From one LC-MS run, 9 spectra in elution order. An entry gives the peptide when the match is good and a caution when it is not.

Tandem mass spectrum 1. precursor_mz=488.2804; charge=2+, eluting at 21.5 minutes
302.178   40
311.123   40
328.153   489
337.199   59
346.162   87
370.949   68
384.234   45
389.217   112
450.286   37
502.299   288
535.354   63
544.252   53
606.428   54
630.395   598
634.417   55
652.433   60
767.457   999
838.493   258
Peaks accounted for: 328.153: b3-H2O, 337.199: internal AHK, 346.162: b3, 384.234: y6²⁺, 389.217: y3, 450.286: internal AHKL, 502.299: y4, 630.395: y5, 767.457: y6, 838.493: y7
Leading candidate: HAHKLRVD
Est. probability: 99%
Other candidates: nothing close
Error: +5.4 ppm
Backbone bonds with an ion: 5 of 7

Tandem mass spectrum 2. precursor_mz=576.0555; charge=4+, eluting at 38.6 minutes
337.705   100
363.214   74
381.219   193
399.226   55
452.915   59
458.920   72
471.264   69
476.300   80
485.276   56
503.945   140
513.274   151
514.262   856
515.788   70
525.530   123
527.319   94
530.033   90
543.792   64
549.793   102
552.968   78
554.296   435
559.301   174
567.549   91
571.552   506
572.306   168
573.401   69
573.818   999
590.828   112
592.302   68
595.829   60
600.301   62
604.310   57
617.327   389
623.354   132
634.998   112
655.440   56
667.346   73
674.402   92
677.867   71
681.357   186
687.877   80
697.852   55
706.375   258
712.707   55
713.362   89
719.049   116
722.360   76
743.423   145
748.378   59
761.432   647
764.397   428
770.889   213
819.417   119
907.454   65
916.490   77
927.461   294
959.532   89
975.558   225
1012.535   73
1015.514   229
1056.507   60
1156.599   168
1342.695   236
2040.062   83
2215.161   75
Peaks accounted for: 363.214: internal KPH, 381.219: b7²⁺, 399.226: b4, 458.920: b13³⁺, 471.264: y4-NH3, 476.300: internal IKPH, 485.276: internal PTASK, 513.274: b14³⁺, 514.262: y13³⁺, 515.788: b10²⁺, 527.319: b5, 530.033: y18⁴⁺, 554.296: y19⁴⁺, 559.301: b11²⁺, 571.552: precursor-H2O⁴⁺, 592.302: y15³⁺, 600.301: y5-NH3, 617.327: y5, 623.354: b12²⁺, 634.998: y16³⁺, 674.402: internal PTIKPH, 687.877: b13²⁺, 706.375: y18³⁺, 713.362: y12-H2O²⁺, 719.049: b19³⁺, 722.360: y12²⁺, 743.423: b7-H2O, 761.432: b7, 764.397: y6, 770.889: y13²⁺, 907.454: b16²⁺, 927.461: y7, 959.532: b9, 1012.535: b18-NH3²⁺, 1056.507: y8
Leading candidate: SPTIKPHPTASKEYFEKVNQ
Est. probability: 99%
Other candidates: nothing close
Error: +5.6 ppm
Backbone bonds with an ion: 15 of 19
Taxon: Camelus dromedarius

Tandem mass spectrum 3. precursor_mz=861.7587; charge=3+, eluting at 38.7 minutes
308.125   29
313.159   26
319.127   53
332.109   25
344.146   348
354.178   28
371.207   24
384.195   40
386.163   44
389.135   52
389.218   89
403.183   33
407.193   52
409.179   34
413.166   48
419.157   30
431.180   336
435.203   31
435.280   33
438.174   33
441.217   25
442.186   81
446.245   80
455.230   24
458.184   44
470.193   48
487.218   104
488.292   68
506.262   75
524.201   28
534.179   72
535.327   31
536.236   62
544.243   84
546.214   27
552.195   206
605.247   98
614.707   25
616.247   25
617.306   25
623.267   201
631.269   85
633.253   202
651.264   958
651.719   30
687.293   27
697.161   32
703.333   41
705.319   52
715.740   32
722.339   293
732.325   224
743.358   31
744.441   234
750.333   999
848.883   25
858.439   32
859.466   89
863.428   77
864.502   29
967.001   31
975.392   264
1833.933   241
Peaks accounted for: 308.125: internal SGY, 332.109: internal DES, 344.146: b3, 371.207: y4-H2O, 389.135: internal DESG, 389.218: y4, 403.183: a4, 407.193: internal SGYV, 413.166: b4-H2O, 431.180: b4, 446.245: internal PGYK, 470.193: b5-H2O, 488.292: y5, 623.267: a6, 633.253: b6-H2O, 651.264: b6, 722.339: b14-NH3²⁺, 732.325: b7-H2O, 744.441: y7, 750.333: b7, 859.466: y8, 967.001: y18²⁺, 1833.933: y17
Leading candidate: VDESGYVPGYKHAGTYDQKVQGGK
Est. probability: 90%
Other candidates: nothing close
Error: +5.5 ppm
Backbone bonds with an ion: 8 of 23
Taxon: Camelus dromedarius

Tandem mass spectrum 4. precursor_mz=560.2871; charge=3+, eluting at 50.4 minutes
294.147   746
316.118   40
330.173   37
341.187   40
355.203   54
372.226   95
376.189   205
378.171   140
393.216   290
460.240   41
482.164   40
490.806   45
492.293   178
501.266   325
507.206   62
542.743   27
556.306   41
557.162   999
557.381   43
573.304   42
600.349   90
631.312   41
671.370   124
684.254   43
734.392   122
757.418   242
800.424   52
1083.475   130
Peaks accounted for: 355.203: y3-NH3, 372.226: y3, 378.171: b3, 501.266: y4, 507.206: b4, 671.370: y6, 800.424: y7
Leading candidate: TFEEPKFEAVEKPQ
Est. probability: 90%
Other candidates: nothing close
Error: +8.6 ppm
Backbone bonds with an ion: 6 of 13
Taxon: Camelus dromedarius

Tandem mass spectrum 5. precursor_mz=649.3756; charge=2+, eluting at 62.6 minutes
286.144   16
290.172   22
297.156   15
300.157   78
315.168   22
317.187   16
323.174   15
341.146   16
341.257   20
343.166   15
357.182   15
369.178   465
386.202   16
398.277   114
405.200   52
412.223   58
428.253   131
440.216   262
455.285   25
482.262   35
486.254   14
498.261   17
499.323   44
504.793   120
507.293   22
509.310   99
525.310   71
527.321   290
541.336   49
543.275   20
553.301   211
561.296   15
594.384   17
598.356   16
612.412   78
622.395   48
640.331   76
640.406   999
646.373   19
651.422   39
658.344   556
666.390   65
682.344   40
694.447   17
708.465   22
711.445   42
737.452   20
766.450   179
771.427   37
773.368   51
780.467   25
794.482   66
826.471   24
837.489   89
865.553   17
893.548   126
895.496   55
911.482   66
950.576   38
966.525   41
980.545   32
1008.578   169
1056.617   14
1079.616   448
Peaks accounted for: 290.172: y3, 297.156: internal EGK-H2O, 300.157: b3, 315.168: internal EGK, 341.257: internal KVL, 343.166: internal GVDA, 369.178: internal PGVD, 398.277: internal GKVL, 405.200: y4, 428.253: b4, 440.216: internal PGVDA, 486.254: y5-H2O, 499.323: a5, 504.793: b10²⁺, 509.310: b5-H2O, 527.321: b5, 543.275: y6-H2O, 553.301: internal PGVDAL, 561.296: y6, 612.412: a6, 622.395: b6-H2O, 640.331: y7-H2O, 640.406: b6, 658.344: y7, 737.452: b7, 771.427: y8, 794.482: b8, 865.553: a9, 893.548: b9, 1008.578: b10, 1079.616: b11
Leading candidate: LEGKVLPGVDALS
Est. probability: 99%
Other candidates: nothing close
Error: +6.0 ppm
Backbone bonds with an ion: 9 of 12
Taxon: Camelus dromedarius

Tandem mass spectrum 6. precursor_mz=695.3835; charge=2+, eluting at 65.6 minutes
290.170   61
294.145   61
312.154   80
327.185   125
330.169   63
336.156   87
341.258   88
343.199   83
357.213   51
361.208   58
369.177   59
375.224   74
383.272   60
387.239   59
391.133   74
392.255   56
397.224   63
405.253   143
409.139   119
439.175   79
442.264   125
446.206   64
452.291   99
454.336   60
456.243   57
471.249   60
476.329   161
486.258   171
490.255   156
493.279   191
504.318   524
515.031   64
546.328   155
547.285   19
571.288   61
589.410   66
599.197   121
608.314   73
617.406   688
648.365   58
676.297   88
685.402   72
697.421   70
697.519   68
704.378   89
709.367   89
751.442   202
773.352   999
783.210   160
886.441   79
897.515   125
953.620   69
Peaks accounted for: 341.258: b3, 391.133: y3-H2O, 405.253: internal IKY, 409.139: y3, 493.279: internal PGPLQ, 504.318: b4, 546.328: b10-H2O²⁺, 589.410: a5, 617.406: b5, 676.297: y6, 697.421: b6-NH3, 773.352: y7, 886.441: y8
Leading candidate: VIKYLPGPLQDM(ox)
Est. probability: 45%
Other candidates: VLKYLPGPLQDM(ox) 45%

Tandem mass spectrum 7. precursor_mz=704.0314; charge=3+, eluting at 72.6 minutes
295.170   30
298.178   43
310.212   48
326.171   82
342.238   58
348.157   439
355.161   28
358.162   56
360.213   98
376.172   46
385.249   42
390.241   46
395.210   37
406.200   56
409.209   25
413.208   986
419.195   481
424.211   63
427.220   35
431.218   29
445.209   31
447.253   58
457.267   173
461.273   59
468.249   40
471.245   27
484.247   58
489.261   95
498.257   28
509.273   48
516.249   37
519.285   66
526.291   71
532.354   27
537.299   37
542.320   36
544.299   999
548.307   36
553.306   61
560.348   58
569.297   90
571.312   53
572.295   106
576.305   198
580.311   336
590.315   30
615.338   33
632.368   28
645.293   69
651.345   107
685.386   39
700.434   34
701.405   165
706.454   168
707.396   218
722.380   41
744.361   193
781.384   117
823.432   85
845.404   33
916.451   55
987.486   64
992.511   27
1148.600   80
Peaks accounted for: 298.178: internal PSI, 326.171: internal PEV, 348.157: b3, 355.161: internal PDAA, 360.213: y3, 413.208: internal PSID, 419.195: b4, 427.220: internal PEVT, 447.253: y4, 498.257: internal PEVTA, 509.273: internal PKPDA, 516.249: b5, 526.291: y5-H2O, 544.299: y5, 553.306: y11-H2O²⁺, 569.297: internal PEVTAA, 580.311: internal PKPDAA, 615.338: y6, 645.293: b6, 744.361: b7, 845.404: b8, 916.451: b9, 987.486: b10
Leading candidate: FEAAPEVTAAPKPDAAPSIDL
Est. probability: 99%
Other candidates: nothing close
Error: +4.4 ppm
Backbone bonds with an ion: 12 of 20
Taxon: Camelus dromedarius

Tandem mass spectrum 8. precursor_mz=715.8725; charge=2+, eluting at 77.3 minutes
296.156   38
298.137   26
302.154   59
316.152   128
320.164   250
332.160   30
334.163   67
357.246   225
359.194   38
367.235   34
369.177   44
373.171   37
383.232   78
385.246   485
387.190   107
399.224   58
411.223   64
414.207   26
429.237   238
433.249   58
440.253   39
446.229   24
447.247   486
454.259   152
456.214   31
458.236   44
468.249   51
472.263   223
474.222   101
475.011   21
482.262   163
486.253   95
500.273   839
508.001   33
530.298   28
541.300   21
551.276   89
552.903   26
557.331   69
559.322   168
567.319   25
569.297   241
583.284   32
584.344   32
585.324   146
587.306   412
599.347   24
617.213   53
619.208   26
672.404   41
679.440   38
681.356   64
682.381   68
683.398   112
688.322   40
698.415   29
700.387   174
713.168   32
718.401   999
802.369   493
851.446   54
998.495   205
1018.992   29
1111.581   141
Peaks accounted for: 302.154: y3-H2O, 320.164: y3, 433.249: y4, 458.236: b4, 688.322: b6, 802.369: b7, 998.495: b9, 1111.581: b10
Leading candidate: (ac)-STARTENPVIMGL
Est. probability: 90%
Other candidates: nothing close
Error: +4.8 ppm
Backbone bonds with an ion: 5 of 12
Taxon: Camelus dromedarius

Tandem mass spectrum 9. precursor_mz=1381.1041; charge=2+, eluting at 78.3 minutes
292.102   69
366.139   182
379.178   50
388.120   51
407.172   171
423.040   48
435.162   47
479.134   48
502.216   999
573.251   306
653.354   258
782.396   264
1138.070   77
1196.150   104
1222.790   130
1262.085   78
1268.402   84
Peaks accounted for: 502.216: y4, 573.251: y5, 653.354: b6, 782.396: b7
Leading candidate: AEEPLIEPLM(ox)EPEGESYEEAPQEE
Est. probability: 60%
Other candidates: nothing close

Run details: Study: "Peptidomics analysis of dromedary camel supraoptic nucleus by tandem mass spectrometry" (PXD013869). Sample: Camelus dromedarius. Experimental condition: run type: fraction series; material: supraoptic nucleus; setting: winter; extract: aqueous 2,5-dihydroxybenzoic acid extract, C18 HPLC fraction. Peptides analyzed as is, no protease digest. The experiment used impact HD as its mass spectrometer.